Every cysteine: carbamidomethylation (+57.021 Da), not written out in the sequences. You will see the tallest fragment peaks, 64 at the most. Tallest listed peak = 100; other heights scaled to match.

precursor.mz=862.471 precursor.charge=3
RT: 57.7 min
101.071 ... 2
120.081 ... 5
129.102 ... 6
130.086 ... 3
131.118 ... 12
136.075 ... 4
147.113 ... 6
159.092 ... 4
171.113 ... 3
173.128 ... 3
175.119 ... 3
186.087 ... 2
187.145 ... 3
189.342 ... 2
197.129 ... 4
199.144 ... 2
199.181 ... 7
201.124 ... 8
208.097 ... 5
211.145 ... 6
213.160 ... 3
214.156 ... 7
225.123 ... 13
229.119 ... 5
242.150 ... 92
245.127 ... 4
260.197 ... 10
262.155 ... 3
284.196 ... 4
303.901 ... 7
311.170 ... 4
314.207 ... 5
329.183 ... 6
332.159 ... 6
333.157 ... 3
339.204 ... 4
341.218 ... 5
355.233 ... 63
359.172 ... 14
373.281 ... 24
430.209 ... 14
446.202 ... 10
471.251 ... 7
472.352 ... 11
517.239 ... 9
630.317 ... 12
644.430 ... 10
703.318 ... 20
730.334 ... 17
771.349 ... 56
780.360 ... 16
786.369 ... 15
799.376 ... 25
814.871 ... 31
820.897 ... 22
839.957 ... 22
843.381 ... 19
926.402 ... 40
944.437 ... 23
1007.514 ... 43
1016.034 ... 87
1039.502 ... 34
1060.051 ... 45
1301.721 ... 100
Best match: LQLLSPFNAWNGKDIEDATVLIK, probability 0.90
Elemental formula: C119H189N29O35
Calculated monoisotopic mass: 2584.3901 Da
Cleavages seen: 9 of 22
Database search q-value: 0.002
Observed mass: 2584.391 Da
Residues whose order the peaks leave open: L1-Q2, L4-S5, P6-N11, G12-D17, A18-T19
Annotated peaks: {"y1": 147.113, "y2": 260.197, "y3": 373.281, "y3^2": 187.145, "y4": 472.352, "y6": 644.430, "y12": 1301.721, "y18^2": 1016.034, "b2": 242.150, "b3": 355.233, "y1-18": 129.102, "y1-17": 130.086, "y6-17^2": 314.207, "y18-17^2": 1007.514, "b2-17": 225.123, "a2": 214.156, "internal LS-28": 173.128, "internal NA": 186.087, "internal LS": 201.124, "internal VL": 213.160, "internal DI": 229.119, "internal PF": 245.127, "internal SPF": 332.159, "internal FNA": 333.157, "internal PFN": 359.172, "internal PFNA": 430.209, "internal SPFN": 446.202, "internal PFNAWN": 730.334, "Q immonium": 101.071, "F immonium": 120.081, "W immonium": 159.092}

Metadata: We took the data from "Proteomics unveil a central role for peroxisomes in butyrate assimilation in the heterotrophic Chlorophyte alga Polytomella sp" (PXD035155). Origin (species): Polytomella sp. SAG 198.80. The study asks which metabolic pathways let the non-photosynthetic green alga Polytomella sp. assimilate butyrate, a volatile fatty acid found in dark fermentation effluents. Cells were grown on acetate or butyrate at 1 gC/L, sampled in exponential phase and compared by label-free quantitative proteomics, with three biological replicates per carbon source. Recorded for this sample: strain: SAG 198.80; material: cells; medium: HAP medium with acetate (1 gC/L); time: exponential growth phase. Enzyme: trypsin. Instrument of acquisition: Q Exactive HF.